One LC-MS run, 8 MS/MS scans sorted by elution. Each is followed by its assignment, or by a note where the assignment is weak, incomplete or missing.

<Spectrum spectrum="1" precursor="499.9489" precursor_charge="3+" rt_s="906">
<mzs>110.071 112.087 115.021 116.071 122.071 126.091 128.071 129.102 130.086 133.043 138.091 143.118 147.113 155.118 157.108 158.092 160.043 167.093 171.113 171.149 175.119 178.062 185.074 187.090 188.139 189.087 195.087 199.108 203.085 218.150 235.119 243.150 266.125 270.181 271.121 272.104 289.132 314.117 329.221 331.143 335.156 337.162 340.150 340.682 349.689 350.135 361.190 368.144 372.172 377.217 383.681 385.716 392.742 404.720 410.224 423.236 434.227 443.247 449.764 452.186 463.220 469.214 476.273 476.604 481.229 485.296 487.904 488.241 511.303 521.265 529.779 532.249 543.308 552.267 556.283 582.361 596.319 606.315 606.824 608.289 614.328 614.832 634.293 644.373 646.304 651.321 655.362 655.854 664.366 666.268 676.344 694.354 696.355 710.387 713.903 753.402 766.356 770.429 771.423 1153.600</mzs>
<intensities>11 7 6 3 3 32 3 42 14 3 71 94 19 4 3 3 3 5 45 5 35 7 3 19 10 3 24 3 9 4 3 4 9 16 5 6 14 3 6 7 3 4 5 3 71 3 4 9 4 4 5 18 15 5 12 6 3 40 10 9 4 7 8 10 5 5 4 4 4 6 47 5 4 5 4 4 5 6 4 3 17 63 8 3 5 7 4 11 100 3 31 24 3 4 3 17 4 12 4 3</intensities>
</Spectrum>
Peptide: AVVK[Acetyl]C[Carbamidomethyl]KPTSPGRR (prob. 0.90)
PTMs: acetylation on K4 and carbamidomethylation on C5 | Mass error: +0.2 ppm | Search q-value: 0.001
Annotation: 112.087 is immonium R-NH3, 126.091 is immonium K(ac)-NH3, 133.043 is immonium C(cam), 143.118 is a2, 157.108 is y1-H2O, 158.092 is y1-NH3, 171.113 is b2, 175.119 is y1, 243.150 is y4 2+, 270.181 is b3, 385.716 is y7 2+, 404.720 is b7-NH3 2+, 410.224 is y10 3+, 443.247 is y11 3+, 449.764 is y8 2+, 485.296 is y4, 521.265 is y9-NH3 2+, 529.779 is y9 2+, 596.319 is internal-PTSPGR, 606.315 is y10-NH3 2+, 614.832 is y10 2+, 655.362 is y6-H2O, 655.854 is y11-NH3 2+, 664.366 is y11 2+, 713.903 is y12 2+, 753.402 is y7-NH3, 770.429 is y7

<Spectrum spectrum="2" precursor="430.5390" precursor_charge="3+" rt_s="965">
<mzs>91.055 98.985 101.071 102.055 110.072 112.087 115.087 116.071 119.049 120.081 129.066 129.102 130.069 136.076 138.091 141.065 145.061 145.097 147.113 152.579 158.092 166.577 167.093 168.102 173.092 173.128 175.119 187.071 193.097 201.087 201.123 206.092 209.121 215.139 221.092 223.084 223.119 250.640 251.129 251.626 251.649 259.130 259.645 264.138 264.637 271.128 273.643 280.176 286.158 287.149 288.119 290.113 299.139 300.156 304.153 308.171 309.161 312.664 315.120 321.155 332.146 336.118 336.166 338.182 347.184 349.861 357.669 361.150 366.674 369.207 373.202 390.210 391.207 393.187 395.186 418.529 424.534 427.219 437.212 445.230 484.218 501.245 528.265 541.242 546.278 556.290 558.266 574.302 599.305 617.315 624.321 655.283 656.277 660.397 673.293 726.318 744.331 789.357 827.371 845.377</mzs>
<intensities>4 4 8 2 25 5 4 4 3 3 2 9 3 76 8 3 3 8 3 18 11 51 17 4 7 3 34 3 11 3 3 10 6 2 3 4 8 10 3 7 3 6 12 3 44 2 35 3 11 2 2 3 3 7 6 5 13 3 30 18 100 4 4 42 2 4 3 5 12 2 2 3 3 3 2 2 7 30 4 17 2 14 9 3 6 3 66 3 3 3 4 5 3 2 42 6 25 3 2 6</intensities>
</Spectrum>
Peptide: [Carbamidomethyl]-HHITADGYYR (prob. 0.55); else HH[Carbamidomethyl]ITADGYYR (prob. 0.15); else H[Carbamidomethyl]HITADGYYR (prob. 0.05); else anything else (prob. 0.25)
Annotation (best match): 110.072 is immonium H, 112.087 is immonium R-NH3, 136.076 is immonium Y, 145.097 is internal-TA-CO, 158.092 is y1-NH3, 166.577 is b2 2+, 167.093 is a1, 173.092 is internal-TA, 175.119 is y1, 187.071 is internal-AD, 193.097 is internal-GY-CO, 215.139 is internal-IT, 221.092 is internal-GY, 223.119 is b3 2+, 251.129 is y3 2+, 264.637 is b4-H2O 2+, 273.643 is b4 2+, 288.119 is internal-TAD, 300.156 is b5-H2O 2+, 304.153 is a2, 309.161 is b5 2+, 321.155 is y2-NH3, 332.146 is b2, 336.118 is internal-DGY, 338.182 is y2, 357.669 is b6-H2O 2+, 366.674 is b6 2+, 395.186 is b7 2+, 424.534 is p-H2O 3+, 427.219 is b3-H2O, 445.230 is b3, 484.218 is y3-NH3, 501.245 is y3, 528.265 is b4-H2O, 541.242 is y4-NH3, 546.278 is b4, 558.266 is y4, 599.305 is b5-H2O, 617.315 is b5, 655.283 is y5-H2O, 673.293 is y5, 726.318 is y6-H2O, 744.331 is y6, 789.357 is b7, 827.371 is y7-H2O, 845.377 is y7

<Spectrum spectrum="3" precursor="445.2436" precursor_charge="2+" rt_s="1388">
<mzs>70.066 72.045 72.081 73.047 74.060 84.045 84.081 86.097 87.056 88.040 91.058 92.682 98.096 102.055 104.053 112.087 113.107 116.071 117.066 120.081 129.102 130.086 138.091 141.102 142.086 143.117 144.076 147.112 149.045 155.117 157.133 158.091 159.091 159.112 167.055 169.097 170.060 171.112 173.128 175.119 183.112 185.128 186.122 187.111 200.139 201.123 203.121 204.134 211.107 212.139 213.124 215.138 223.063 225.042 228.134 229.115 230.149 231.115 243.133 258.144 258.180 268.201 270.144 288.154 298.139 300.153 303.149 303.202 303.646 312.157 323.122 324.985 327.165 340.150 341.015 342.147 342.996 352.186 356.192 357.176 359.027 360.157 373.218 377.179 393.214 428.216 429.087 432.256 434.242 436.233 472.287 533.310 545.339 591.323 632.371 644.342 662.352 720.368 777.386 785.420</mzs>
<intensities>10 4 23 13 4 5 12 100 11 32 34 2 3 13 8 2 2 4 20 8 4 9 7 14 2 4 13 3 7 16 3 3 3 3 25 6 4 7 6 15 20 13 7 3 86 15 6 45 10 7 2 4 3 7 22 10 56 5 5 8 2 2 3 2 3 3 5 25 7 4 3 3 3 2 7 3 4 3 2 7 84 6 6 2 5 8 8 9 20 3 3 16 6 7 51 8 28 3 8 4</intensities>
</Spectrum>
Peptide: NLEVMVK[Carbamidomethyl] (prob. 0.40); else anything else (prob. 0.60)
Annotation: 72.081 is immonium V, 84.045 is immonium E-H2O, 86.097 is immonium L/I, 87.056 is a1, 102.055 is immonium E, 104.053 is immonium M, 186.122 is y1-H2O, 200.139 is a2, 204.134 is y1, 211.107 is b2-NH3, 228.134 is b2, 303.202 is y2, 340.150 is b3-NH3, 342.147 is internal-EVM-H2O, 357.176 is b3, 360.157 is internal-EVM, 434.242 is y3, 436.233 is p-H2O 2+, 533.310 is y4, 644.342 is y5-H2O, 662.352 is y5

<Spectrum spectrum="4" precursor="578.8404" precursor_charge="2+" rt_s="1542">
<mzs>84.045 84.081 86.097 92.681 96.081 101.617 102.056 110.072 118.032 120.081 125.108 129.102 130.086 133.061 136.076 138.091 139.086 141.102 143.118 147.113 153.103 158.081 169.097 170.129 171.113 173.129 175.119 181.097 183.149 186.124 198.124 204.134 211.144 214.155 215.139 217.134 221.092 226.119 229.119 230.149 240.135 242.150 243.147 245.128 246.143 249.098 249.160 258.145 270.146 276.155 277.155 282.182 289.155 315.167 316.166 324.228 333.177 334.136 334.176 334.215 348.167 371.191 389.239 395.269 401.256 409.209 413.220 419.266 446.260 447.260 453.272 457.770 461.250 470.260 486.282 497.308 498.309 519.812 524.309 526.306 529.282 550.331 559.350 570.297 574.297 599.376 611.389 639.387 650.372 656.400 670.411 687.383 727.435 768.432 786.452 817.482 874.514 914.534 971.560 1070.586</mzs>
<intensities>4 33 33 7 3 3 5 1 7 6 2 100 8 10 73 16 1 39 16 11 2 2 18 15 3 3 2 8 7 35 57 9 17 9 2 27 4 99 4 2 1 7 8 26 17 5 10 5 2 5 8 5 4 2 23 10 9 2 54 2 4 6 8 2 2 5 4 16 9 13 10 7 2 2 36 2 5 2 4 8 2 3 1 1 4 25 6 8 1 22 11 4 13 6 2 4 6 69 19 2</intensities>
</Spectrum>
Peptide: GKPFAPLLE[Carbamidomethyl]K (prob. 0.50); else GK[Carbamidomethyl]PFAPLLEK (prob. 0.10); else anything else (prob. 0.40)
Annotation (best match): 84.081 is immonium K-NH3, 86.097 is immonium L/I, 120.081 is immonium F, 129.102 is y1-H2O, 130.086 is y1-NH3, 147.113 is y1, 169.097 is b2-NH3, 186.124 is b2, 315.167 is y2-H2O, 333.177 is y2, 413.220 is b4-NH3, 446.260 is y3, 486.282 is y8 2+, 550.331 is y9 2+, 559.350 is y4, 656.400 is y5, 727.435 is y6, 874.514 is y7, 971.560 is y8

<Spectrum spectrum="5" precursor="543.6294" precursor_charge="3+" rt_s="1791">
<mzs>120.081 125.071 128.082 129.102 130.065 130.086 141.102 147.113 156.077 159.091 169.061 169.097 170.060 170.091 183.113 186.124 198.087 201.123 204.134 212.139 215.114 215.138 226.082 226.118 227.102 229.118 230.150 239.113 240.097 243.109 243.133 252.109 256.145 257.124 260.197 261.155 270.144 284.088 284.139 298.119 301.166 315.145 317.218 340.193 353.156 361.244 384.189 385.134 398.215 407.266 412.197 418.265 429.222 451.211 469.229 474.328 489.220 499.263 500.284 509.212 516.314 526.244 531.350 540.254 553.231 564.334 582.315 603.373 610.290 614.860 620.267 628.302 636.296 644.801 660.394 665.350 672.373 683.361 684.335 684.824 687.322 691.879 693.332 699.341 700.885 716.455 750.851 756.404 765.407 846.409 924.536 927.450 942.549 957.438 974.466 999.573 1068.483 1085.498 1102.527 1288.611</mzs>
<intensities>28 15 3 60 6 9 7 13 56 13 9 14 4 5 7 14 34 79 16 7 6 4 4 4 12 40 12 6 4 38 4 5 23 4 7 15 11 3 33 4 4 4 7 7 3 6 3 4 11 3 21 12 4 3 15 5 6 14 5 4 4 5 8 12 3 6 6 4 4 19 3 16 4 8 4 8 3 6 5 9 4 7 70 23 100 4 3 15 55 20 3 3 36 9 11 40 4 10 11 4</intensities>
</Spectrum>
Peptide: VEGDTK[Carbamidomethyl]PELELTLK (prob. 0.65); else VEGDTKPE[Carbamidomethyl]LELTLK (prob. 0.10); else anything else (prob. 0.25)
Annotation (best match): 129.102 is y1-H2O, 130.086 is y1-NH3, 147.113 is y1, 201.123 is a2, 229.118 is b2, 260.197 is y2, 361.244 is y3, 469.229 is internal-PELE, 474.328 is y4, 564.334 is y9 2+, 582.315 is internal-PELEL, 603.373 is y5, 614.860 is y10 2+, 672.373 is y11 2+, 683.361 is internal-PELELT, 691.879 is y12-H2O 2+, 700.885 is y12 2+, 716.455 is y6, 756.404 is y13-H2O 2+, 765.407 is y13 2+, 924.536 is y8-H2O, 942.549 is y8

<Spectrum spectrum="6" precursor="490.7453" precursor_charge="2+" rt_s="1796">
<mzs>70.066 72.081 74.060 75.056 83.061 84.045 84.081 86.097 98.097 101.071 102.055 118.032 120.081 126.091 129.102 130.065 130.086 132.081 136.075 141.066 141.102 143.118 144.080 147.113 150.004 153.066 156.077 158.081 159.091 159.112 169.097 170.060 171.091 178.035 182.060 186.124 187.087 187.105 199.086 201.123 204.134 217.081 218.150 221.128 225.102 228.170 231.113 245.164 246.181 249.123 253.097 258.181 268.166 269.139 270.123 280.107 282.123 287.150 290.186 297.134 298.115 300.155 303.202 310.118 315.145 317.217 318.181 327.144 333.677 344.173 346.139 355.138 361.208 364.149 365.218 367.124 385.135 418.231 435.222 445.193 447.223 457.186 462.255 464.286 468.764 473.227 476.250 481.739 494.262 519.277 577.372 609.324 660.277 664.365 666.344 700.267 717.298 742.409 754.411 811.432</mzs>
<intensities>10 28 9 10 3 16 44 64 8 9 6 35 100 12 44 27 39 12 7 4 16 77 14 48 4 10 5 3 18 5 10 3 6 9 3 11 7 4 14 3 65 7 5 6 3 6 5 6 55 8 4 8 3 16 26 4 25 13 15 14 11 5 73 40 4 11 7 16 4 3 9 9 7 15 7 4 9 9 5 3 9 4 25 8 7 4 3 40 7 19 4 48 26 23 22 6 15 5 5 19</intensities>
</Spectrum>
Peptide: QWFTD[Carbamidomethyl]VK (prob. 0.70); else anything else (prob. 0.30)
Annotation: 72.081 is immonium V, 74.060 is immonium T, 84.045 is immonium Q-NH3, 84.081 is immonium K-NH3, 101.071 is a1, 120.081 is immonium F, 129.102 is y1-H2O, 130.086 is y1-NH3, 147.113 is y1, 159.091 is immonium W, 228.170 is y2-H2O, 246.181 is y2, 287.150 is a2, 297.134 is b2-H2O, 298.115 is b2-NH3, 315.145 is b2, 333.677 is y5 2+, 418.231 is y3, 481.739 is p-H2O 2+, 519.277 is y4, 666.344 is y5, 717.298 is b5-H2O

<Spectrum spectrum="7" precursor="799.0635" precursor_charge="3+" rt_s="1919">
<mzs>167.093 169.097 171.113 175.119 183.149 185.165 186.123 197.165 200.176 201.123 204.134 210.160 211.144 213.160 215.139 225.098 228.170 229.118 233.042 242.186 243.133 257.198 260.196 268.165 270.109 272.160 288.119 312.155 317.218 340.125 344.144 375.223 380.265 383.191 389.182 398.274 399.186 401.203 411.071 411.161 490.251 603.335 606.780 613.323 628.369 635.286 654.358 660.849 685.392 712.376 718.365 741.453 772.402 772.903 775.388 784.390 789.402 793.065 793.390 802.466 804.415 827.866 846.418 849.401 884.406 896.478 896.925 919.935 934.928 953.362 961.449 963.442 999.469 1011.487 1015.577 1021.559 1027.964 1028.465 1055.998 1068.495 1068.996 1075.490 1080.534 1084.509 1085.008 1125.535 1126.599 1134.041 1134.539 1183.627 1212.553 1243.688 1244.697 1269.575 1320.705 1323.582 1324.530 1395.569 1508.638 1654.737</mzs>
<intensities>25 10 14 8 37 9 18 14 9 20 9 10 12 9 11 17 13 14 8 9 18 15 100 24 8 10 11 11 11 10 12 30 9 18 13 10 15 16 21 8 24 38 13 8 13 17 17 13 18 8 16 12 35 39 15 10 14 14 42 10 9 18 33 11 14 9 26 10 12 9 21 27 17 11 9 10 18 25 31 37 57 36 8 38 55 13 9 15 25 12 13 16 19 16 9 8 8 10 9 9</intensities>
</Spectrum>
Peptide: KVLESAIANAE[Carbamidomethyl]HNDGADIDDLK (prob. 0.35); else KVLESAIANAEH[Carbamidomethyl]NDGADIDDLK (prob. 0.30); else anything else (prob. 0.35)
Annotation (best match): 185.165 is internal-VL-CO, 200.176 is a2, 201.123 is internal-DI-CO, 210.160 is b2-H2O, 211.144 is b2-NH3, 213.160 is internal-VL, 215.139 is internal-LE-CO, 228.170 is b2, 229.118 is internal-DI, 242.186 is y2-H2O, 243.133 is internal-LE, 260.196 is y2, 270.109 is internal-ESA-H2O, 272.160 is internal-SAI, 288.119 is internal-ESA, 344.144 is internal-DID, 375.223 is y3, 401.203 is internal-LESA, 490.251 is y4, 603.335 is y5, 606.780 is y11 2+, 628.369 is b6, 660.849 is b12 2+, 718.365 is y6, 741.453 is b7, 775.388 is b14 2+, 789.402 is y7, 793.065 is p-H2O 3+, 793.390 is p-NH3 3+, 827.866 is y15 2+, 846.418 is y8, 884.406 is y16 2+, 896.925 is b17 2+, 919.935 is y17 2+, 961.449 is y9, 963.442 is y18 2+, 1027.964 is y19 2+, 1028.465 is y19 2+ isotope, 1068.495 is b20 2+, 1068.996 is b20 2+ isotope, 1075.490 is y10, 1084.509 is y20 2+, 1085.008 is y20 2+ isotope, 1125.535 is y21-NH3 2+, 1134.041 is y21 2+, 1134.539 is y21 2+ isotope, 1183.627 is b11, 1212.553 is y11, 1320.705 is b12, 1654.737 is y15

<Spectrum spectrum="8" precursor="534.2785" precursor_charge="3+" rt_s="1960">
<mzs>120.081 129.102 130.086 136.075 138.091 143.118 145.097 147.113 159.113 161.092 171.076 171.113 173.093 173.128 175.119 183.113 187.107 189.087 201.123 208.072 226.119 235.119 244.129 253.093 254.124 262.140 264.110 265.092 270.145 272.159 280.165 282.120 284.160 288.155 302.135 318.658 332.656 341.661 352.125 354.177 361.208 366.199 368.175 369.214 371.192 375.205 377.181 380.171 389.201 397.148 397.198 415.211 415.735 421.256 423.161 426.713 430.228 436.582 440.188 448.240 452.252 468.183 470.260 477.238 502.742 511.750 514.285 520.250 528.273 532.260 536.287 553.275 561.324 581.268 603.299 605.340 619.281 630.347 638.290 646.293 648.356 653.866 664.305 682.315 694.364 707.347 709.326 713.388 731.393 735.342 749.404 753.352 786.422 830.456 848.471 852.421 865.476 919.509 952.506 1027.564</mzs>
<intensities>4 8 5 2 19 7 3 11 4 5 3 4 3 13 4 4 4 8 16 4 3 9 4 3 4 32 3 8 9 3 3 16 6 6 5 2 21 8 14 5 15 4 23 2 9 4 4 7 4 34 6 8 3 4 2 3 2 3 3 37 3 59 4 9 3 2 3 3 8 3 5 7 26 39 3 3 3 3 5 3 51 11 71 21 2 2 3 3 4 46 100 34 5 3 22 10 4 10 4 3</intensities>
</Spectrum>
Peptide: SH[Carbamidomethyl]DALTAVTSLSVDK (prob. 0.45); else [Carbamidomethyl]-SHDALTAVTSLSVDK (prob. 0.30); else anything else (prob. 0.25)
Annotation (best match): 129.102 is y1-H2O, 130.086 is y1-NH3, 143.118 is internal-AV-CO, 145.097 is internal-TA-CO, 147.113 is y1, 159.113 is internal-SV-CO, 161.092 is internal-TS-CO, 171.076 is internal-TS-H2O, 171.113 is internal-AV, 173.093 is internal-TA, 173.128 is internal-VT-CO, 183.113 is internal-VT-H2O, 187.107 is internal-SV, 189.087 is internal-TS, 201.123 is internal-VT, 244.129 is y2-H2O, 254.124 is a2, 262.140 is y2, 264.110 is b2-H2O, 270.145 is internal-VTS-H2O, 272.159 is y5-H2O 2+, 282.120 is b2, 288.155 is internal-VTS, 302.135 is internal-SVD, 332.656 is b6-H2O 2+, 341.661 is b6 2+, 361.208 is y3, 366.199 is y7-H2O 2+, 368.175 is b7-H2O 2+, 375.205 is y7 2+, 377.181 is b7 2+, 389.201 is internal-TSLS, 397.148 is b3, 415.735 is y8-H2O 2+, 426.713 is b8 2+, 430.228 is y4-H2O, 440.188 is a4, 448.240 is y4, 468.183 is b4, 477.238 is b9 2+, 511.750 is b10-H2O 2+, 528.273 is p-H2O 3+, 553.275 is a5, 561.324 is y5, 581.268 is b5, 630.347 is y6-H2O, 648.356 is y6, 664.305 is b6-H2O, 682.315 is b6, 731.393 is y7-H2O, 735.342 is b7-H2O, 749.404 is y7, 753.352 is b7, 830.456 is y8-H2O, 848.471 is y8, 852.421 is b8, 919.509 is y9

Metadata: Sample details: method: data-dependent acquisition. The peptides result from digestion with trypsin. Fragmented using HCD.